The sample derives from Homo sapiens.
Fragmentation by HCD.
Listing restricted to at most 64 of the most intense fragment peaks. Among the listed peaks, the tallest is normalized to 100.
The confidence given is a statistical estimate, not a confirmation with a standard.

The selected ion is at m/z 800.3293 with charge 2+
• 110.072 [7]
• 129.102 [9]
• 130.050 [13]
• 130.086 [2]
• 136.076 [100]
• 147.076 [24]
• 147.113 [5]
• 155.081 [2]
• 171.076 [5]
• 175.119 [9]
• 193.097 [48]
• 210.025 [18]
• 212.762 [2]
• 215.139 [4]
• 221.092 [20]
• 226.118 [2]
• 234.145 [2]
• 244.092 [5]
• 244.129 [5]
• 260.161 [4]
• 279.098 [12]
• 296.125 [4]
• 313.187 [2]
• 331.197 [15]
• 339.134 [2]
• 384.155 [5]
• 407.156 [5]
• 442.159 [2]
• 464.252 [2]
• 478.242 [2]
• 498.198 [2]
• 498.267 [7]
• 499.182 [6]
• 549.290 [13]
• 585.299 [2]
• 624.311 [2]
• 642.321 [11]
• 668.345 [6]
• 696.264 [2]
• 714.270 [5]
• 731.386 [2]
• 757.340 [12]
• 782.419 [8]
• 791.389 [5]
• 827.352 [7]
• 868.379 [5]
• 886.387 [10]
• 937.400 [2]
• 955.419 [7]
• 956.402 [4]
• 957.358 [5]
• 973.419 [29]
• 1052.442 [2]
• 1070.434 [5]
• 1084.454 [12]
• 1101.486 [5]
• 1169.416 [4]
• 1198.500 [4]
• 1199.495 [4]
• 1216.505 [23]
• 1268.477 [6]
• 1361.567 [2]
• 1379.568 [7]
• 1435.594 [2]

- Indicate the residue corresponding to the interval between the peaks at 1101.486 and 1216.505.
  With a residue mass of 115.027, asparagine (N) with deamidation matches the gap of 115.019.

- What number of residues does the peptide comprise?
  14 residues in total.

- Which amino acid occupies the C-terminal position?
  Glutamine (Q).

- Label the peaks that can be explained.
  110.072 -> imm. H; 130.050 -> y1-NH3; 136.076 -> imm. Y; 147.076 -> y1; 193.097 -> a2; 215.139 -> TL internal; 221.092 -> b2; 244.092 -> N(+0.98)Q internal; 260.161 -> y2; 279.098 -> YN(+0.98) internal; 384.155 -> b3; 407.156 -> YN(+0.98)Q internal; 442.159 -> YYN(+0.98) internal; 498.267 -> y4; 499.182 -> b4; 585.299 -> y5; 624.311 -> y6-H2O; 642.321 -> y6; 696.264 -> b6-H2O; 714.270 -> b6; 757.340 -> y7; 868.379 -> y8-H2O; 886.387 -> y8; 955.419 -> y9-H2O; 956.402 -> y9-NH3; 973.419 -> y9; 1084.454 -> y10-NH3; 1101.486 -> y10; 1198.500 -> y11-H2O; 1199.495 -> y11-H2O isotope; 1216.505 -> y11; 1361.567 -> y12-H2O; 1379.568 -> y12

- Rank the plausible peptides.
  GYYN(+0.98)QSEDGSHTLQ
Reliability: very strong, 98%